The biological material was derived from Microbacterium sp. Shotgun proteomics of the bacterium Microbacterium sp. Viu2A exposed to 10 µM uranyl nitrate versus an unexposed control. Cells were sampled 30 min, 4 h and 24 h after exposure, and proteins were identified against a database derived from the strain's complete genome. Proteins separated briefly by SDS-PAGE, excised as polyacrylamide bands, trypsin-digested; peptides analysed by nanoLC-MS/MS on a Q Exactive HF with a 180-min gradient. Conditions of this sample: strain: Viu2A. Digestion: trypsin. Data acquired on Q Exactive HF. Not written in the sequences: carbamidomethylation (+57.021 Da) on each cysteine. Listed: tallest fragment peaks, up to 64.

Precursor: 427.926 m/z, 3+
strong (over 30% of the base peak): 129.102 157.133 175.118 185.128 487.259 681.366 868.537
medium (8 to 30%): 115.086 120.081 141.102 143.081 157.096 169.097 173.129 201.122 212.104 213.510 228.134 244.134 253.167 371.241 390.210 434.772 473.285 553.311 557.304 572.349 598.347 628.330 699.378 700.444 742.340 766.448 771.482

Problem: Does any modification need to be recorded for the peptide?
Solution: None.

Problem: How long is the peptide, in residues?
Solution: 13 residues long.

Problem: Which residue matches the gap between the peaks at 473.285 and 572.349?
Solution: Measured gap 99.064 versus residue mass 99.068: a match to valine (V).

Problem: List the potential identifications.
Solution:
* LAASAPAKVQAVR | 0.99

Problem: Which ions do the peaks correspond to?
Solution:
ion	m/z
y1	175.118
b2	185.128
a2	157.133
y8	868.537
y5	572.349
y4	473.285
y8++	434.772
y7	771.482
y6	700.444
Likely co-fragmented peptide: LRPGEQLPASGR, 3+, precursor 427.57. Ions: y4 390.210, y5 487.259, b5 553.311, b6 681.366